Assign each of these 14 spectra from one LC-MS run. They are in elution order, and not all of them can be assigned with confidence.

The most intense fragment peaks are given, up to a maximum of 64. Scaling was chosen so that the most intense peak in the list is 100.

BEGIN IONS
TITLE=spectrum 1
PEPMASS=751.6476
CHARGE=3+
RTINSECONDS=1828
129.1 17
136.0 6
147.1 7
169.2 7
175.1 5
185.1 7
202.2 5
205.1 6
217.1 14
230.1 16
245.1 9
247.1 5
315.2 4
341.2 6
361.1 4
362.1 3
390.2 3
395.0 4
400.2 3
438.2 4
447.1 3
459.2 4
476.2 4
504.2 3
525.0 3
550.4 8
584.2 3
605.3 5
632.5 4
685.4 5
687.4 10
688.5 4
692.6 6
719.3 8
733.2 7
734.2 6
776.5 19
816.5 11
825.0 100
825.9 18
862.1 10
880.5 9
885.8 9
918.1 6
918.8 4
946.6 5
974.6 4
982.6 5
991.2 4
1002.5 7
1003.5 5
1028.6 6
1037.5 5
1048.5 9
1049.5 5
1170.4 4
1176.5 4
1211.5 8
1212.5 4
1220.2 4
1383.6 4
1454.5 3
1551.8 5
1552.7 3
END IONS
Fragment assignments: 175.1 (y1); 390.2 (y3); 1048.5 (y9); 525.0 (y9^2); 1211.5 (y10); 1383.6 (y12); 692.6 (y12^2); 1454.5 (y13); 1551.8 (y14); 776.5 (y14^2); 825.0 (y15^2); 230.1 (b2); 361.1 (b3); 476.2 (b4); 605.3 (b5); 245.1 (y2-NH3); 880.5 (y16-H2O^2); 459.2 (b4-NH3); 202.2 (a2); 136.0 (imm(Y)); 1049.5 (y9 isotope); 1212.5 (y10 isotope); 1552.7 (y14 isotope)
Possible sequences:
1) NDMDEPPAGDYGVDEEEKSR, probability 0.99
Formula: C91H137N25O40S | Theoretical neutral mass: 2251.9175 Da | Matched intensity: 48% | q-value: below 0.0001

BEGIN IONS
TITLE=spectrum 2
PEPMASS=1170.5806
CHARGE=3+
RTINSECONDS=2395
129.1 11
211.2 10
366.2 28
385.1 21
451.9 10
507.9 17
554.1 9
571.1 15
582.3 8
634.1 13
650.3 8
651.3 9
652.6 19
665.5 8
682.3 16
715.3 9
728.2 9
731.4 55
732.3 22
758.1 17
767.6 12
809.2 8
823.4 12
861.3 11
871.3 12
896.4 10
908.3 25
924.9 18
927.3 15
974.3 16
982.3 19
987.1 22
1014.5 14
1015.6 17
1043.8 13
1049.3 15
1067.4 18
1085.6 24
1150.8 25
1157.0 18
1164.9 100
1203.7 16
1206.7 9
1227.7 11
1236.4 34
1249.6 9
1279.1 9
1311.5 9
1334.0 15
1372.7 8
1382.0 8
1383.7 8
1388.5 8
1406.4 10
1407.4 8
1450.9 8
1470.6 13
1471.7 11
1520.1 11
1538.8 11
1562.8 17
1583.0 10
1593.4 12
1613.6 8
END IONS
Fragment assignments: 634.1 (y5); 731.4 (y6); 366.2 (y6^2); 1014.5 (y9); 507.9 (y9^2); 908.3 (y17^2); 1015.6 (y19^2); 715.3 (y20^3); 1406.4 (y26^2); 385.1 (b3); 571.1 (b4); 1383.7 (y13-H2O); 554.1 (b4-NH3); 682.3 (b5-NH3); 809.2 (y15^2 or b6-H2O); 1470.6 (y14-H2O or y27^2); 1164.9 (precursor-H2O^3); 732.3 (y6 isotope)
Possible sequences:
1) QQQWQQQQQGVLSQPTQSQASTSPVPPPQHR, probability 0.90
Formula: C149H233N49O50 | Theoretical neutral mass: 3508.7196 Da | Matched intensity: 40% | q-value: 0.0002

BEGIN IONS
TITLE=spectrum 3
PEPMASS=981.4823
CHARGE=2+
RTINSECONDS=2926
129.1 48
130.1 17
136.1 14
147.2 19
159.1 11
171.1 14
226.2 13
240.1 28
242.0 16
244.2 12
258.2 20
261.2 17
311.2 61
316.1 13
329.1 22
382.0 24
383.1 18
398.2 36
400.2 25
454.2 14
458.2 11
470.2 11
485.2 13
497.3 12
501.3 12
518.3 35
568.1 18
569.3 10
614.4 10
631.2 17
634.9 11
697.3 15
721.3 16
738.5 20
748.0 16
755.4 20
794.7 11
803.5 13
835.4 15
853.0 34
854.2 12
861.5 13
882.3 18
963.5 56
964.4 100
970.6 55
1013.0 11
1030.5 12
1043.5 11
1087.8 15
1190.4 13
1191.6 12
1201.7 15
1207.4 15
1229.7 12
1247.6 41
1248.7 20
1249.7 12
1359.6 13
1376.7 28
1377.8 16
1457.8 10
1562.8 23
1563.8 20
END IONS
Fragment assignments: 147.2 (y1); 261.2 (y2); 518.3 (y4); 631.2 (y5); 970.6 (y8); 1247.6 (y11); 1376.7 (y12); 1562.8 (y13); 853.0 (y15^2); 258.2 (b2); 329.1 (b3); 400.2 (b4); 129.1 (y1-H2O); 244.2 (y2-NH3); 501.3 (y4-NH3); 614.4 (y5-NH3); 1229.7 (y11-H2O); 240.1 (b2-H2O); 311.2 (b3-H2O); 697.3 (b6-H2O); 755.4 (b7-NH3); 964.4 (a9); 136.1 (imm(Y)); 159.1 (imm(W)); 1248.7 (y11 isotope); 1377.8 (y12 isotope); 1563.8 (y13 isotope)
Possible sequences:
1) EQAAWEGGYPEIIKENK, probability 0.99
Formula: C88H132N22O29 | Theoretical neutral mass: 1960.9531 Da | Matched intensity: 56% | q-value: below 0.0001

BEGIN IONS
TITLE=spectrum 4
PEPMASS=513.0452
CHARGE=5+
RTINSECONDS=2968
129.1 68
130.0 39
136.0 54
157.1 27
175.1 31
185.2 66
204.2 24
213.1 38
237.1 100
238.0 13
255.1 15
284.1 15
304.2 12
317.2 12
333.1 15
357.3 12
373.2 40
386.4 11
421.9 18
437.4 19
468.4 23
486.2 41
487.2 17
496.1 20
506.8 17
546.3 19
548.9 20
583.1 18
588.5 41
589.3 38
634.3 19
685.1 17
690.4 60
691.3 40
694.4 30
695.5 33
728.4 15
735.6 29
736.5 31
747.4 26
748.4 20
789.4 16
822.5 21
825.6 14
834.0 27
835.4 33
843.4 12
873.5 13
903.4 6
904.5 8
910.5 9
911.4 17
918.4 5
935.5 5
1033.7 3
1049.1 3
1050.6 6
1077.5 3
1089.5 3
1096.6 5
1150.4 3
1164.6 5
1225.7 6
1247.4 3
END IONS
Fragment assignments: 175.1 (y1); 694.4 (y5); 822.5 (y6); 935.5 (y7); 468.4 (y7^2); 1050.6 (y8); 1164.6 (y9); 634.3 (y10^2); 685.1 (y11^2); 735.6 (y12^2); 873.5 (y14^2); 728.4 (y18^3); 157.1 (y1-H2O); 918.4 (y7-NH3); 1033.7 (y8-NH3); 588.5 (b10-H2O^2); 690.4 (b12-H2O^2); 747.4 (b13-H2O^2); 237.1 (a2); 583.1 (y9^2 or y14^3); 136.0 (imm(Y))
Possible sequences:
1) TYDPTTHFETTCNDIKDIYKR, probability 0.99
Formula: C112H169N29O38S | Theoretical neutral mass: 2560.1904 Da | Matched intensity: 38% | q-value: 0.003

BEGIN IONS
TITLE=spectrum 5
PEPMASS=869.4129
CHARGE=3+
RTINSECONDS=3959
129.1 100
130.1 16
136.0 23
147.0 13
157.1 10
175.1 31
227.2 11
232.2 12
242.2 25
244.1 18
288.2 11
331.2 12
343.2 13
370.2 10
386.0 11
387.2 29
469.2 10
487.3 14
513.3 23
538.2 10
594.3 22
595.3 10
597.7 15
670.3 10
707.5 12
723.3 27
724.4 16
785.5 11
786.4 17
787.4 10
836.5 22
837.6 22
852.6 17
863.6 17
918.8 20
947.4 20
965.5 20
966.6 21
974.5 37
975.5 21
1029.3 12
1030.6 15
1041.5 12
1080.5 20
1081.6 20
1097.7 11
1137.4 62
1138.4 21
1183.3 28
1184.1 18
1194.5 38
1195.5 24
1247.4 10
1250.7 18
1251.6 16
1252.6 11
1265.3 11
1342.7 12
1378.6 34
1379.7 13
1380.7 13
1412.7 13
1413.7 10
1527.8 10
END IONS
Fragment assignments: 175.1 (y1); 232.2 (y2); 594.3 (y5); 723.3 (y6); 836.5 (y7); 965.5 (y8); 1080.5 (y9); 1527.8 (y13); 1183.3 (y20^2); 242.2 (b2); 343.2 (b3); 785.5 (b7); 157.1 (y1-H2O); 947.4 (y8-H2O); 966.6 (y16-H2O^2); 1030.6 (y17-H2O^2); 1041.5 (b18-H2O^2); 597.7 (b10^2 or y10^2); 1194.5 (y10 or b10); 1412.7 (y12 or b12); 863.6 (precursor-H2O^3); 136.0 (imm(Y)); 595.3 (y5 isotope); 724.4 (y6 isotope)
Possible sequences:
1) IKTADQQYMDAFNDELESFKGR, probability 0.65
2) LKTADQQYMDAFNDELESFKGR, probability 0.30
I/L variants: identical fragment masses.

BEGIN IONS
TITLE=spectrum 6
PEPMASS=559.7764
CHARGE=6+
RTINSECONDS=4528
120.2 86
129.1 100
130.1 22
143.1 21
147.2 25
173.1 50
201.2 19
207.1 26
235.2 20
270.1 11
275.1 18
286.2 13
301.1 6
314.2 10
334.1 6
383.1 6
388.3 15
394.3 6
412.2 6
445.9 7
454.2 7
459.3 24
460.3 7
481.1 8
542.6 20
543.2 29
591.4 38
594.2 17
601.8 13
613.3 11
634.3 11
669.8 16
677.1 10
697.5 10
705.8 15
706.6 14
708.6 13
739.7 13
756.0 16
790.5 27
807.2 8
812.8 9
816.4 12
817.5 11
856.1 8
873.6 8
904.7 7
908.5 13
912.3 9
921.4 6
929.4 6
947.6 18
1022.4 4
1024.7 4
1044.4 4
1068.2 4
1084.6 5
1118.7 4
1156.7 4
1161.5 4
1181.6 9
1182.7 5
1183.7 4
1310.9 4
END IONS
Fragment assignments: 147.2 (y1); 275.1 (y2); 388.3 (y3); 459.3 (y4); 816.4 (y7); 947.6 (y8); 1084.6 (y9); 1181.6 (y10); 591.4 (y10^2); 790.5 (y14^2); 235.2 (b2); 129.1 (y1-H2O); 207.1 (a2); 120.2 (imm(F)); 460.3 (y4 isotope); 1182.7 (y10 isotope)
Possible sequences:
1) FSLCVLGDQQHCDEAKAVDLPHMDIEALKK, probability 0.90
Formula: C145H233N39O46S3 | Theoretical neutral mass: 3352.6254 Da | Matched intensity: 45% | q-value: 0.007

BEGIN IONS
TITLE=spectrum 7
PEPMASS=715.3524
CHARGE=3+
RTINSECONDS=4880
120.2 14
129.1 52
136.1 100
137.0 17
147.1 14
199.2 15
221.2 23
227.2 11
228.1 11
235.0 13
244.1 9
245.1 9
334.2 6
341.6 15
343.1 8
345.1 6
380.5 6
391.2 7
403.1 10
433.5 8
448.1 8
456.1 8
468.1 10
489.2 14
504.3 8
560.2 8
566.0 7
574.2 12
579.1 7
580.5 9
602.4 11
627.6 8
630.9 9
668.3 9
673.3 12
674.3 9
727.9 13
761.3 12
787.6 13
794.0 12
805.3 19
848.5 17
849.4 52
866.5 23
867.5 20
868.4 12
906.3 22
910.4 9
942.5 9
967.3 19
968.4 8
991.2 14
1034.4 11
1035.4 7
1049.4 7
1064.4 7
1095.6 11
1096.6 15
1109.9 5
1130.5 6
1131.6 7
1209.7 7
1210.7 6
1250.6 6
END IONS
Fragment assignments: 147.1 (y1); 668.3 (y6); 866.5 (y8); 967.3 (y9); 1095.6 (y10); 906.3 (y16^2); 991.2 (y18^2); 221.2 (b2); 334.2 (b3); 448.1 (b4); 1049.4 (b9); 129.1 (y1-H2O); 228.1 (y2-H2O); 580.5 (b10-H2O^2); 630.9 (b11-H2O^2); 120.2 (imm(F)); 136.1 (imm(Y)); 968.4 (y9 isotope)
Possible sequences:
1) YGLNPEDFIKTPTGDCFVK, probability 0.99
Formula: C98H146N22O30S | Theoretical neutral mass: 2143.0296 Da | Matched intensity: 41% | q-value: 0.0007

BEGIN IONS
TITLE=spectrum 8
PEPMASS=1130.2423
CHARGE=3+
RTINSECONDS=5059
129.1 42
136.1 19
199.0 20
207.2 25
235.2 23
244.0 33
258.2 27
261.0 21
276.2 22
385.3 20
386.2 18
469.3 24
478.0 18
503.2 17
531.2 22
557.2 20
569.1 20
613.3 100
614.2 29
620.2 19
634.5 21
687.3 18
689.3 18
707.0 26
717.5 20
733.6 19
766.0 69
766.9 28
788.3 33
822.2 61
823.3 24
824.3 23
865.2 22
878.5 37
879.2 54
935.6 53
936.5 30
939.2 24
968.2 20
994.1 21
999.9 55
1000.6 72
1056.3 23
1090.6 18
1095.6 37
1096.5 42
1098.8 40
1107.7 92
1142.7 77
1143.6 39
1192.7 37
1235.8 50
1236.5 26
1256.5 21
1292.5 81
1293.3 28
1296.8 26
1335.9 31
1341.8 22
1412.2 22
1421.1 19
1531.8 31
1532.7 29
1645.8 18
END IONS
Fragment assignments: 613.3 (y5); 1095.6 (y10); 1531.8 (y14); 1645.8 (y15); 994.1 (y18^2); 1142.7 (y21^2); 1235.8 (y23^2); 1292.5 (y24^2); 1341.8 (y25^2); 1421.1 (y27^2); 235.2 (b2); 478.0 (b4); 620.2 (b6); 707.0 (b7); 129.1 (y1-H2O); 258.2 (y2-NH3); 385.3 (y3-H2O); 531.2 (b5-H2O); 689.3 (b7-H2O); 788.3 (b8-H2O); 1256.5 (b13-NH3); 207.2 (a2); 614.2 (y5 isotope); 1532.7 (y14 isotope)
Possible sequences:
1) SFQDAASVLSVAPEIEVNPDSHPTANVPLQQK, probability 0.90
Formula: C148H234N40O51 | Theoretical neutral mass: 3387.6947 Da | Matched intensity: 39% | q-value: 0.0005

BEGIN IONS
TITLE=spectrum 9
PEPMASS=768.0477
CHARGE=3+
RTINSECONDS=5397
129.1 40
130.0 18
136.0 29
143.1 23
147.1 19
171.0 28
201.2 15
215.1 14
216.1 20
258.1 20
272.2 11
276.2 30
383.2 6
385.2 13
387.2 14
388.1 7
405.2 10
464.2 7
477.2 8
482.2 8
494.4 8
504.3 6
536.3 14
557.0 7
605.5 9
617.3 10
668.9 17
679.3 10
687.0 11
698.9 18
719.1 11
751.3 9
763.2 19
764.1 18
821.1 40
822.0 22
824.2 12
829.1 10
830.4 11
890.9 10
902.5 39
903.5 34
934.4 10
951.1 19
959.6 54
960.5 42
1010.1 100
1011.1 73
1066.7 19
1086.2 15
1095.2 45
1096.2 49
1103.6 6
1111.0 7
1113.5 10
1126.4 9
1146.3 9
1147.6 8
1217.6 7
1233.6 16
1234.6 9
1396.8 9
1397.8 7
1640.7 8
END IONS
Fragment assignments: 147.1 (y1); 276.2 (y2); 405.2 (y3); 536.3 (y4); 934.4 (y7); 383.2 (y9^3); 1233.6 (y10); 617.3 (y10^2); 1396.8 (y11); 698.9 (y11^2); 1640.7 (y13); 821.1 (y13^2); 902.5 (y14^2); 959.6 (y15^2); 1010.1 (y16^2); 1066.7 (y17^2); 1095.2 (y18^2); 171.0 (b2); 385.2 (b4); 129.1 (y1-H2O); 258.1 (y2-H2O); 387.2 (y3-H2O); 1086.2 (y18-H2O^2); 482.2 (b5-NH3); 143.1 (a2); 763.2 (b13^2 or y12^2); 136.0 (imm(Y)); 1234.6 (y10 isotope); 1397.8 (y11 isotope)
Possible sequences:
1) IGITNYDEYSLVREIMEEK, probability 0.99
Formula: C101H160N24O35S | Theoretical neutral mass: 2301.1199 Da | Matched intensity: 55% | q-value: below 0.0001

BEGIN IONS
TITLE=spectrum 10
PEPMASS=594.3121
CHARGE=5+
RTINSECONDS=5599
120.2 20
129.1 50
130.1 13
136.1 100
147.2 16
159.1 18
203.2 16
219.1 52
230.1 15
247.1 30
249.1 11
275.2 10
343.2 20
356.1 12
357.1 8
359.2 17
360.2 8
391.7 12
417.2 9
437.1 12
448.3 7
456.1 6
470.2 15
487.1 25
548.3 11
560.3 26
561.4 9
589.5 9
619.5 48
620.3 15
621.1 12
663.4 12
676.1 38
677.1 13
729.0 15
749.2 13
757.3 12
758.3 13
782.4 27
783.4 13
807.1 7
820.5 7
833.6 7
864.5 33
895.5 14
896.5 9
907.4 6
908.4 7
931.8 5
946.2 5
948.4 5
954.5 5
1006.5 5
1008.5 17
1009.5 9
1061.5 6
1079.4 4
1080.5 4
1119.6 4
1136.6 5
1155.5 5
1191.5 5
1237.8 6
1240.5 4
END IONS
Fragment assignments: 147.2 (y1); 275.2 (y2); 895.5 (y8); 448.3 (y8^2); 1237.8 (y11); 619.5 (y11^2); 676.1 (y12^2); 757.3 (y13^2); 864.5 (y23^3); 247.1 (b2); 548.3 (b5); 663.4 (b12^2); 129.1 (y1-H2O); 1119.6 (y10-NH3); 219.1 (a2); 391.7 (y7^2 or b7^2); 417.2 (y4 or b4-H2O); 782.4 (y7 or b7); 1008.5 (y9 or b9-NH3); 120.2 (imm(F)); 136.1 (imm(Y)); 896.5 (y8 isotope)
Possible sequences:
1) VFMGLSFKDENGEYLTQLIHDLAAKK, probability 0.99
Formula: C135H211N33O40S | Theoretical neutral mass: 2966.5212 Da | Matched intensity: 55% | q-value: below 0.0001

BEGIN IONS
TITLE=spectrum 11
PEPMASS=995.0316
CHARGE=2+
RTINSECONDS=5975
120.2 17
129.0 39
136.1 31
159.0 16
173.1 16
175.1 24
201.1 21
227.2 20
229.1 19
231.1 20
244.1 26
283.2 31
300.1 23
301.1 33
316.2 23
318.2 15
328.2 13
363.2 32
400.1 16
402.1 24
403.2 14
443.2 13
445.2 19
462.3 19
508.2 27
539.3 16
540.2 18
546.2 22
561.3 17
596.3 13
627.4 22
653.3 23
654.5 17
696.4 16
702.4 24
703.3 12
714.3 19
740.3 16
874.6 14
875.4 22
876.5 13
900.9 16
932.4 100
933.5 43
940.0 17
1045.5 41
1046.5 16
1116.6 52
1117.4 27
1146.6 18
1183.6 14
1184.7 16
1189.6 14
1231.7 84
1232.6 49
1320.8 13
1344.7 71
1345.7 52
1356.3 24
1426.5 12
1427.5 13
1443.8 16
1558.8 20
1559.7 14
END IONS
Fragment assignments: 175.1 (y1); 363.2 (y3); 462.3 (y4); 561.3 (y5); 875.4 (y8); 932.4 (y9); 1045.5 (y10); 1116.6 (y11); 1231.7 (y12); 1344.7 (y13); 1443.8 (y14); 1558.8 (y15); 231.1 (b2); 318.2 (b3); 546.2 (b5); 445.2 (y4-NH3); 300.1 (b3-H2O); 627.4 (b6-H2O); 740.3 (b7-H2O); 1183.6 (b12-H2O); 876.5 (y8 isotope); 933.5 (y9 isotope); 1046.5 (y10 isotope); 1117.4 (y11 isotope); 1232.6 (y12 isotope); 1345.7 (y13 isotope); 1559.7 (y15 isotope)
Possible sequences:
1) TESIDVLDALGSNIVVSTR, probability 0.99
Formula: C84H145N23O32 | Theoretical neutral mass: 1988.0426 Da | Matched intensity: 55% | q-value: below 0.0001

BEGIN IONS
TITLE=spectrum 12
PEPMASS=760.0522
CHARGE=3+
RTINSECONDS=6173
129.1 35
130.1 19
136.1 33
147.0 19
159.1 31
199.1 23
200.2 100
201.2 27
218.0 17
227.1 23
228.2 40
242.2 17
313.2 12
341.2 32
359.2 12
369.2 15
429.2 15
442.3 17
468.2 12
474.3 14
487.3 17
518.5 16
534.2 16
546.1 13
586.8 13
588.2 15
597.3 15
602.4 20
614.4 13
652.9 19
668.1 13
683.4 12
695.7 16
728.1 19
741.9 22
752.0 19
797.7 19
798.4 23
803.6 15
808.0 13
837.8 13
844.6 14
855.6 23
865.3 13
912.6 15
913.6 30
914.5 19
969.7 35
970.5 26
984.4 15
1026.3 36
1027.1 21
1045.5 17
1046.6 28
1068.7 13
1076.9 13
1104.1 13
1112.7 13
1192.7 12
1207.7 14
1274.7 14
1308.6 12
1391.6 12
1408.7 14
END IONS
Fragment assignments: 147.0 (y1); 218.0 (y2); 487.3 (y4); 602.4 (y5); 844.6 (y7); 1045.5 (y9); 1192.7 (y10); 597.3 (y10^2); 1408.7 (y12); 855.6 (y14^2); 969.7 (y16^2); 1026.3 (y17^2); 228.2 (b2); 341.2 (b3); 129.1 (y1-H2O); 200.2 (a2 or y2-H2O); 313.2 (a3 or y3-H2O); 159.1 (imm(W))
Possible sequences:
1) NLLLDDWTDFNSEIDRIAK, probability 0.99
Formula: C101H156N26O34 | Theoretical neutral mass: 2277.1277 Da | Matched intensity: 38% | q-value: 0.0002

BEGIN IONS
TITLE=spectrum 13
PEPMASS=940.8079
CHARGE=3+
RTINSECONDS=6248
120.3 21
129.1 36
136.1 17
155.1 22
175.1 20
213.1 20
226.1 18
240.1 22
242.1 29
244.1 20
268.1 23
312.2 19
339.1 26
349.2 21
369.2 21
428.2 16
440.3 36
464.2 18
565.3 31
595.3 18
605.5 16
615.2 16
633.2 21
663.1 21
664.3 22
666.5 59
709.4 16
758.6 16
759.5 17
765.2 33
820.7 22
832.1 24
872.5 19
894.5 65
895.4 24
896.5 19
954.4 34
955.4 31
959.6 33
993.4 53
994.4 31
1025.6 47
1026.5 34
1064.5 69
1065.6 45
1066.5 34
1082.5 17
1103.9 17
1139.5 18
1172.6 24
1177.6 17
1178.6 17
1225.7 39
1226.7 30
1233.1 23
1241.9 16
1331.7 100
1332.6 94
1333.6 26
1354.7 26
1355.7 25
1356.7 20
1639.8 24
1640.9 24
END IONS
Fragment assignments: 175.1 (y1); 349.2 (y3); 464.2 (y4); 565.3 (y5); 664.3 (y6); 765.2 (y7); 894.5 (y8); 993.4 (y9); 1064.5 (y10); 1177.6 (y11); 1331.7 (y13); 666.5 (y13^2); 959.6 (y18^2); 244.1 (b3); 633.2 (b6); 226.1 (b3-H2O); 615.2 (b6-H2O); 1082.5 (b11-NH3); 663.1 (b13-H2O^2); 895.4 (y8 isotope); 994.4 (y9 isotope); 1065.6 (y10 isotope); 1332.6 (y13 isotope)
Possible sequences:
1) VSGELFAQAPVDQFPGIAVETVTDSSR, probability 0.50
2) VSGELFAQAPVDQFPGLAVETVTDSSR, probability 0.50
I/L variants: identical fragment masses.

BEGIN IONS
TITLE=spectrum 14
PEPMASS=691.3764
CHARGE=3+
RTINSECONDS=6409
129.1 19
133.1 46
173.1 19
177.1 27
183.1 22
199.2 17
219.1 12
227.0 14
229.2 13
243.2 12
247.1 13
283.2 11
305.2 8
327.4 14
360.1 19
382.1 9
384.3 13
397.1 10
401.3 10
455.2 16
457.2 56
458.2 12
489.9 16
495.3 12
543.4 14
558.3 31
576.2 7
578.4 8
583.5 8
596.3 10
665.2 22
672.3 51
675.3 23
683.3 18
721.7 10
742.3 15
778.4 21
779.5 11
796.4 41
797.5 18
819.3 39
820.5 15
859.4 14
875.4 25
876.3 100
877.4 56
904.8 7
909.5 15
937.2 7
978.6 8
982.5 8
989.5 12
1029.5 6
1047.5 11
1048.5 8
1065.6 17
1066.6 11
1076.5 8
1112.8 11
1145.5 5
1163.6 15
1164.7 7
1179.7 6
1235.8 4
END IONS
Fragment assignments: 360.1 (y4); 457.2 (y5); 229.2 (y5^2); 558.3 (y6); 672.3 (y7); 819.3 (y8); 876.3 (y9); 989.5 (y10); 495.3 (y10^2); 1076.5 (y11); 1163.6 (y12); 199.2 (b2); 596.3 (b6); 683.3 (b7); 796.4 (b8); 909.5 (b9); 1145.5 (y12-H2O); 578.4 (b6-H2O); 778.4 (b8-H2O); 978.6 (b10-H2O); 489.9 (b10-H2O^2); 1065.6 (b11-H2O); 1179.7 (b12-NH3); 1235.8 (b13-H2O); 455.2 (a5 or b9^2); 458.2 (y5 isotope); 779.5 (b8-H2O isotope); 797.5 (b8 isotope); 820.5 (y8 isotope); 877.4 (y9 isotope); 1066.6 (b11-H2O isotope); 1164.7 (y12 isotope)
Possible sequences:
1) TPGQVLSLISSLGFNTPAGGR, probability 0.99
Formula: C91H150N26O29 | Theoretical neutral mass: 2071.1062 Da | Matched intensity: 60% | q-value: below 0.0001

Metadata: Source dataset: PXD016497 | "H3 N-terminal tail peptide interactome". Material from Xenopus laevis was analysed. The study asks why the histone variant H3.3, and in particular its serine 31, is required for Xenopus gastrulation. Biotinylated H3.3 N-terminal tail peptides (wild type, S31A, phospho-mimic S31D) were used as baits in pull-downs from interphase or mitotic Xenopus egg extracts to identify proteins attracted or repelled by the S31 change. Conditions of this sample: material: egg extract; extract: biotinylated H3.3 N-terminal tail peptide pull-down, streptavidin beads. Digestion protease: trypsin. The fragmentation method was HCD, and the measurements were made on Orbitrap Fusion. Expect fragment mass errors of up to 0.5 m/z.